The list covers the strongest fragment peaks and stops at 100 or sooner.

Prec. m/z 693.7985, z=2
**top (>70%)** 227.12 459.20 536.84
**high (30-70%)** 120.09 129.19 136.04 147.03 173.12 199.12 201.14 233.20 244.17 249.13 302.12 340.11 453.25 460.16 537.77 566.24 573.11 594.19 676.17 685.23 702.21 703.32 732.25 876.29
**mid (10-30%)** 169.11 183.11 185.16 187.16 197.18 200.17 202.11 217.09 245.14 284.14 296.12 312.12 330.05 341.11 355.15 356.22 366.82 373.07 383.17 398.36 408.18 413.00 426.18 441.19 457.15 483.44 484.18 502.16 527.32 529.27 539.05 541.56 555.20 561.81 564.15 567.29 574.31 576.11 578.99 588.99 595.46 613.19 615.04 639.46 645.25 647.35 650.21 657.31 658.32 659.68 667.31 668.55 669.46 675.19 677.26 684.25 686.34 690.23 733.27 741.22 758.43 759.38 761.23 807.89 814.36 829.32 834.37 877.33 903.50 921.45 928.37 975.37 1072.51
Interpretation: GDEAEAEPEPELT
Certainty: 99%
Mods: none
Elemental formula: C57H87N13O27
Precursor error: -0.7 ppm
Explained intensity: 22%
Backbone bonds with an ion: 9 of 12
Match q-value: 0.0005
Taxon: Mus musculus
Explained peaks: 120.09 y1, 233.20 y2, 459.20 y4, 814.36 y7, 173.12 b2, 302.12 b3, 373.07 b4, 502.16 b5, 573.11 b6, 702.21 b7, 928.37 b9, 441.19 y4-H2O, 284.14 b3-H2O, 355.15 b4-H2O, 484.18 b5-H2O, 555.20 b6-H2O, 684.25 b7-H2O, 460.16 y4 isotope, 574.31 b6 isotope

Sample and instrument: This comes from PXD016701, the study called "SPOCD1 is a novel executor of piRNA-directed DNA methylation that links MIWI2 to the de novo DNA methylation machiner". Sample organism: Mus musculus. Recorded for this sample: material: foetal testis; time: embryonic day 16.5; genotype: wild type; treatment: benzonase; extract: anti-HA immunoprecipitation. The proteins had been digested by trypsin. Fragmentation: HCD; instrument: Orbitrap Fusion Lumos. Fragment m/z values are accurate only to about 0.5.